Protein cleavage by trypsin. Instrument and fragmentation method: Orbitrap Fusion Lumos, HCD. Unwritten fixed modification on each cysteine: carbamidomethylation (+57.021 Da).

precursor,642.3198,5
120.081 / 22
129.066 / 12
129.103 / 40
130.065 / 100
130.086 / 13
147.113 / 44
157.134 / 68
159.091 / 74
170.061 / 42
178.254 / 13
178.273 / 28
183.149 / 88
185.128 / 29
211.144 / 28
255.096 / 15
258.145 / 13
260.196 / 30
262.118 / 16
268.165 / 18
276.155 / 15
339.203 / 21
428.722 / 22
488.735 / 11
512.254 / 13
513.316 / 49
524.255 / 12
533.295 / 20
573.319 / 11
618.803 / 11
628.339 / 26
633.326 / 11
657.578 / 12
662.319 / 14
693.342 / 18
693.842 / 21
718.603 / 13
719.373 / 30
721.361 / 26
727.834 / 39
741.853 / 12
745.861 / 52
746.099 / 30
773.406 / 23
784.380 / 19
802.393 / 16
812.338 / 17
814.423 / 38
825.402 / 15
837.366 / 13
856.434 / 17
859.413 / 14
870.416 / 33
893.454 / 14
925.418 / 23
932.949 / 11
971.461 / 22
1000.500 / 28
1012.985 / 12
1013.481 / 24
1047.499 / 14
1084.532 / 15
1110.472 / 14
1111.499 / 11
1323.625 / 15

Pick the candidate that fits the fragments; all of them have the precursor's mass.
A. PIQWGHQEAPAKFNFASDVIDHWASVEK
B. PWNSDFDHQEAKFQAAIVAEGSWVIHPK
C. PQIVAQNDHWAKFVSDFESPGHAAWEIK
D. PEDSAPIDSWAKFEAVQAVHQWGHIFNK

A; PIQWGHQEAPAKFNFASDVIDHWASVEK. Matched b and y ions stand at 17 for A, 1 for B, 3 for C and 2 for D.

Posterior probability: 0.99
Peak assignments: 120.081: imm F, 129.103: y1-H2O, 130.086: y1-NH3, 147.113: y1, 159.091: imm W, 183.149: a2, 211.144: b2, 258.145: y2-H2O, 276.155: y2, 339.203: b3, 428.722: y7++, 488.735: b8++, 524.255: b9++, 533.295: y5, 693.342: y12++, 693.842: y12++ isotope, 802.393: y14++, 856.434: y7, 859.413: y15++, 932.949: y16++, 971.461: y8, 1012.985: b18++, 1013.481: b18++ isotope, 1047.499: b9, 1084.532: y9